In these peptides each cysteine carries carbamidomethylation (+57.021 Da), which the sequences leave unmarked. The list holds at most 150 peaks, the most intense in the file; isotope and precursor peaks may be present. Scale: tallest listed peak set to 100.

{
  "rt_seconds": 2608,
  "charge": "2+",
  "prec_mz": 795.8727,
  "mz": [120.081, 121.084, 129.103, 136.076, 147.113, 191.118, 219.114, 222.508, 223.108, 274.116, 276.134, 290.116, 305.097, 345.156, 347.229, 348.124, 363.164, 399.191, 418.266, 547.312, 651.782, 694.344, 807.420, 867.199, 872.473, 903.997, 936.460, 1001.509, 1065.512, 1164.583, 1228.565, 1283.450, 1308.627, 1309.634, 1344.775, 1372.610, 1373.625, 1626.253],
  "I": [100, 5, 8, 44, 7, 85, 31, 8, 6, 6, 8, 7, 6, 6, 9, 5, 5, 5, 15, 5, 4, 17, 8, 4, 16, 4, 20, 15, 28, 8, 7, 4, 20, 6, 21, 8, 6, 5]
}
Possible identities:
1) AFGSYEELM(+15.99)EASLK: 99%
Modified residues: oxidation on M9
Precursor mass error: +1.6 ppm
Bond coverage: 11 of 13
Protein: Probable enoyl-CoA hydratase, mitochondrial (SMACR_02210, A0A8S8ZMR8)
Organism: Sordaria macrospora
Measured neutral mass: 1589.731 Da
Order taken from the database: A1-F2, S12-L13
Peak identities:
- y1, 147.11
- y3, 347.23
- y4, 418.27
- y5, 547.31
- y6, 694.34
- y7, 807.42
- y8, 936.46
- y9, 1065.51
- y10, 1228.57
- y12, 1372.61
- b2, 219.11
- b3, 276.13
- b4, 363.16
- y1-H2O, 129.10
- y8-CH4SO, 872.47
- y9-CH4SO, 1001.51
- y10-CH4SO, 1164.58
- y12-CH4SO, 1308.63
- b4-H2O, 345.16
- a2, 191.12
- int M(+15.99)EA, 348.12
- imm. F, 120.08
- imm. Y, 136.08
- imm. F iso1, 121.08
- y12-CH4SO iso1, 1309.63
- y12 iso1, 1373.63

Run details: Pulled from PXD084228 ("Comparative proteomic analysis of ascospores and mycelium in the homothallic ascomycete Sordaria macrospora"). Taxon: Sordaria macrospora. Conditions of this sample: genotype: wild type; medium: SWG medium. Proteins were digested with trypsin. Spectra from Q Exactive HF, fragmentation method HCD.